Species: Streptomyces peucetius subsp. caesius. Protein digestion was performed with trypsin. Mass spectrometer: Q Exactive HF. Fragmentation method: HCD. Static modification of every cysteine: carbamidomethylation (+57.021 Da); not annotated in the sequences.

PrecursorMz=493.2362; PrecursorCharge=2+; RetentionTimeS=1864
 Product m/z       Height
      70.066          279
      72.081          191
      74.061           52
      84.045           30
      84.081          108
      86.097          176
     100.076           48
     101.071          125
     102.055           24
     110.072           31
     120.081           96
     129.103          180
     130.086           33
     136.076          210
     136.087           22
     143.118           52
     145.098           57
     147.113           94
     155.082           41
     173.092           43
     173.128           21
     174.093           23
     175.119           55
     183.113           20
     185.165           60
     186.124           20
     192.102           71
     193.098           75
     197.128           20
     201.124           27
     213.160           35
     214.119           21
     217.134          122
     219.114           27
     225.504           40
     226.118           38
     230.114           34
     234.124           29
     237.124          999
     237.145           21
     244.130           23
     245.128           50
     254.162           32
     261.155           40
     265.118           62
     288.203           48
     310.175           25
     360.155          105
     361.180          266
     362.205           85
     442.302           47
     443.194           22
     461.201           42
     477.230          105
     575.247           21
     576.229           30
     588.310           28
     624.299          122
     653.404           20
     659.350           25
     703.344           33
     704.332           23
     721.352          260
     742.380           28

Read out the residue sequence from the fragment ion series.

The precursor has m/z 493.2362 and charge 2+, which gives a neutral mass of 984.458 Da.

y series, C-terminal end first, starting from the mass of water plus a proton (19.018):
y1 147.113: +128.095 = K
y2 261.155: +114.042 = N
y3 362.205: +101.050 = T
y4 477.230: +115.025 = D
y5 624.299: +147.069 = F
y6 721.352: +97.053 = P
MH+ - last y ion: 264.11 = a gap that could be T + Y

These singly charged ions give only part of the sequence: [gap 264.11]PFDTNK.

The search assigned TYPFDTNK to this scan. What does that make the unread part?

264.11: TY, 264.111 by calculation
Calculated mass 984.455 Da; observed 984.458 Da.

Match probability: 0.99
Fragment ions:
237.124 a2
70.066 imm(P)
361.180 y6++
721.352 y6
136.076 imm(Y)
129.103 y1-H2O
624.299 y5
217.134 int PF-CO
84.081 imm(K-NH3)
477.230 y4
360.155 int PFD
120.081 imm(F)
147.113 y1
362.205 y3
265.118 b2
74.061 a1
245.128 int PF
461.201 int PFDT
261.155 y2
230.114 y4-H2O++
130.086 y1-NH3
703.344 y6-H2O
244.130 y2-NH3
704.332 y6-NH3
575.247 int PFDTN